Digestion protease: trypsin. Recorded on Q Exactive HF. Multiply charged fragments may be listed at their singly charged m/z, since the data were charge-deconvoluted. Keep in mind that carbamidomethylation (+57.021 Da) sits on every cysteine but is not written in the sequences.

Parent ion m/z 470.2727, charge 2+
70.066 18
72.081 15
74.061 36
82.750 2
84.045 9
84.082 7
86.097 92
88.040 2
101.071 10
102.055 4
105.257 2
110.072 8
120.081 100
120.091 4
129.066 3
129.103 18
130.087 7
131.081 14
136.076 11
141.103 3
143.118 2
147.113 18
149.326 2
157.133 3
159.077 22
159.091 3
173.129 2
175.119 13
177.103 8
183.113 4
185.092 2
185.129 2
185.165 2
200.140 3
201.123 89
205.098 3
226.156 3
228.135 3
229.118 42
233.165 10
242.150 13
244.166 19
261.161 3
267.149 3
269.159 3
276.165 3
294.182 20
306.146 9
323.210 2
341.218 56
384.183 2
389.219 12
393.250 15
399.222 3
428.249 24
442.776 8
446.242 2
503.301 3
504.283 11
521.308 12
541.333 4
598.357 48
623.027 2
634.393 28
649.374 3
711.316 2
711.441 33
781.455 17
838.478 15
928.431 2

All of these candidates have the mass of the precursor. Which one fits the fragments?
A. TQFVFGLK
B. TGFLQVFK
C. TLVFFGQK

The answer is TGFLQVFK, option B.

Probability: 0.90
Peaks accounted for: 120.081 is imm F, 86.097 is imm L/I, 341.218 is internal LQV, 74.061 is a1+, 634.393 is y5+, 159.077 is b2+, 294.182 is y2+, 147.113 is y1+, 129.103 is y1-H2O+, 781.455 is y6+, 838.478 is y7+, 72.081 is imm V, 393.250 is y3+, 131.081 is a2+, 242.150 is internal LQ, 389.219 is internal FLQ, 521.308 is y4+, 504.283 is y4-NH3+, 101.071 is imm Q, 306.146 is b3+, 84.045 is imm Q-NH3, 177.103 is internal GF-CO, 130.087 is y1-NH3+, 84.082 is imm K-NH3, 503.301 is y4-H2O+, 228.135 is internal QV, 261.161 is y4++, 200.140 is internal QV-CO, 205.098 is internal GF, 446.242 is internal GFLQ